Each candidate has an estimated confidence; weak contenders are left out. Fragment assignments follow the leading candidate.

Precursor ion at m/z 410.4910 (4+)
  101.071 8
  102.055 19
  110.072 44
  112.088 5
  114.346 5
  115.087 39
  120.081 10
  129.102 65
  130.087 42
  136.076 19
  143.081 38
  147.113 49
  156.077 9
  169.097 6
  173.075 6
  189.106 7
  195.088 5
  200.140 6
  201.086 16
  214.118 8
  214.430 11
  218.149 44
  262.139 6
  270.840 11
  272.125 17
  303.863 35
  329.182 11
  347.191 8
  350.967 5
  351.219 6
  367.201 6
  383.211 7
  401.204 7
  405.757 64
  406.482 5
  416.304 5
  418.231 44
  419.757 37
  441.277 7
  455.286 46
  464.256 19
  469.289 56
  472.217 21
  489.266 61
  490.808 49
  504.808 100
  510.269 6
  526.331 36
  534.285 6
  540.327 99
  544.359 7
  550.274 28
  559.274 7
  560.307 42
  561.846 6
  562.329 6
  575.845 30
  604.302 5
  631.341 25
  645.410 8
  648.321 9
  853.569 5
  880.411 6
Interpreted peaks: 147.113: y(1) +K, 218.149: y(2) +A, 347.191: y(3) +E, 418.231: y(4) +A, 489.266: y(5) +A, 560.307: y(6) +A, 631.341: y(7) +A, 419.757: b(8)^2, 469.289: b(9)^2 +V, 504.808: b(10)^2 +A, 540.327: b(11)^2 +A, 575.845: b(12)^2 +A, 129.102: y(1)-18, 130.087: y(1)-17, 200.140: y(2)-18, 329.182: y(3)-18, 401.204: y(4)-17, 115.087: int. AA-28, 143.081: int. AA, 201.086: int. AE, 214.118: int. AAA, 272.125: int. AAE, 102.055: imm. E, 112.088: imm. R-17
Proposed sequence: RGRKPGSVVAAAAAEAK, 99%
Formula: C69H123N25O21
Calculated monoisotopic mass: 1637.9325 Da
Matched intensity: 61%
Bonds covered: 9 of 16
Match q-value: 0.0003
Protein: Methyl-CpG-binding protein 2 (Mecp2, Q9Z2D6)
Protein positions: 268-284
Protein's organism: Mus musculus
Neutral mass: 1637.935 Da
Residues the ladder does not order: R1-V8

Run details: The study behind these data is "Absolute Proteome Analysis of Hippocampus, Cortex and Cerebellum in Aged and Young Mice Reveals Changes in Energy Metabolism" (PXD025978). The analysed material came from Mus musculus. Sample conditions: strain: C57BL/10J; extract: SDS lysate, MED FASP LysC and trypsin digest. The digestion used trypsin. Fragment spectra were generated by HCD and measured on Q Exactive HF.